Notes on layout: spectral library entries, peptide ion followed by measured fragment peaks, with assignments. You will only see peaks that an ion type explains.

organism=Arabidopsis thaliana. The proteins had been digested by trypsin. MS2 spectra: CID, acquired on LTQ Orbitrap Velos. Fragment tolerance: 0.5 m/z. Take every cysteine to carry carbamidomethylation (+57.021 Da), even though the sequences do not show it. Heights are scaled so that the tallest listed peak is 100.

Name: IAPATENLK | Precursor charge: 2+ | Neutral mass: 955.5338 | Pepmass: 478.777
#Mass | INTENSITY | Annotation
185.07 | 3 | b2
377.72 | 8 | y7-18^2+
386.71 | 100 | y7^2+
422.18 | 2 | y8^2+
583.36 | 4 | b6
584.32 | 1 | b6 M+1
604.33 | 4 | y5
772.44 | 13 | y7
810.49 | 3 | b8
811.45 | 2 | b8 M+1
Estimated probability: 99%

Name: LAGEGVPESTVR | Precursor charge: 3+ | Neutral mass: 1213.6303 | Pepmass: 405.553
#Mass | INTENSITY | Annotation
175.18 | 10 | y1
274.32 | 23 | y2
312.65 | 13 | b7^2+
357.25 | 5 | y3-18
368.41 | 14 | b8-18^2+
371.39 | 8 | b4
377.28 | 47 | b8^2+
428.28 | 7 | b5
507.02 | 100 | y10-18^2+
573.37 | 16 | y5-18
624.47 | 6 | b7
Estimated probability: 85%
Alternative assignments: LGGEGLPESTVR (15%)